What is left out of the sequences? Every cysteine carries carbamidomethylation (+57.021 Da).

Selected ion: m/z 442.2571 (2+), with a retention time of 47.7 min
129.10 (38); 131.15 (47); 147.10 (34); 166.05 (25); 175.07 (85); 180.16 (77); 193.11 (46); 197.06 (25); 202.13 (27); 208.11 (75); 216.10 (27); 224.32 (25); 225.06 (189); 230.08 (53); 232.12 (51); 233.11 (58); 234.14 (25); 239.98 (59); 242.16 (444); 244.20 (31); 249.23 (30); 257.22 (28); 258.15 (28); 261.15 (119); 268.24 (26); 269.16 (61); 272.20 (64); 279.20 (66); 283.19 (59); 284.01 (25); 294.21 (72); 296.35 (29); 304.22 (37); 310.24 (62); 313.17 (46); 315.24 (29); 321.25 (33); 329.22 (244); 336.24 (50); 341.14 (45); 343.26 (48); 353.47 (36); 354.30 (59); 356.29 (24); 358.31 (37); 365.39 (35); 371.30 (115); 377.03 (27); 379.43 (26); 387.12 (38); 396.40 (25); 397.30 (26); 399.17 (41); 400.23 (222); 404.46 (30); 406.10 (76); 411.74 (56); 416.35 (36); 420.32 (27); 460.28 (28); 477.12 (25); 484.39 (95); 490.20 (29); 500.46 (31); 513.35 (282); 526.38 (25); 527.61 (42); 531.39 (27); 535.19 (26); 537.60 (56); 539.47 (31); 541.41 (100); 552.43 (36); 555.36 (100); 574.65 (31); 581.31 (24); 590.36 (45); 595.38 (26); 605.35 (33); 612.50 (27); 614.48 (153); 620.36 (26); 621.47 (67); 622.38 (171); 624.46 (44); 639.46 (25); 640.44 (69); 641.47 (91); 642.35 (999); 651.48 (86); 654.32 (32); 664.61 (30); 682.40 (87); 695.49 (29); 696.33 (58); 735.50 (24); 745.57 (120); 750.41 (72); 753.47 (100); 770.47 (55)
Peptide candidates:
* LQELAGPR [99%]
Formula: C38H66N12O12
Error: +8.3 ppm
Intensity explained: 43%
Cleavages seen: 7 of 7
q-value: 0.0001
Observed mass: 882.500 Da
Residues whose order the peaks leave open: none
What each peak is: {"y1": 175.07, "b2-NH3": 225.06, "b2": 242.16, "y2": 272.20, "y3": 329.22, "a3": 343.26, "b3": 371.30, "y4": 400.23, "b4": 484.39, "y5": 513.35, "b5": 555.36, "y6": 642.35, "y7-NH3": 753.47, "y7": 770.47}

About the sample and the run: Organism of origin: Leishmania donovani. Recorded for this sample: strain: HU3; material: promastigote cells; time: mid-logarithmic growth phase; medium: RPMI with 10% fetal bovine serum and hemin. Proteolytic enzyme: trypsin. MS/MS acquired on LTQ Orbitrap Velos. Fragment tolerance: 0.5 m/z.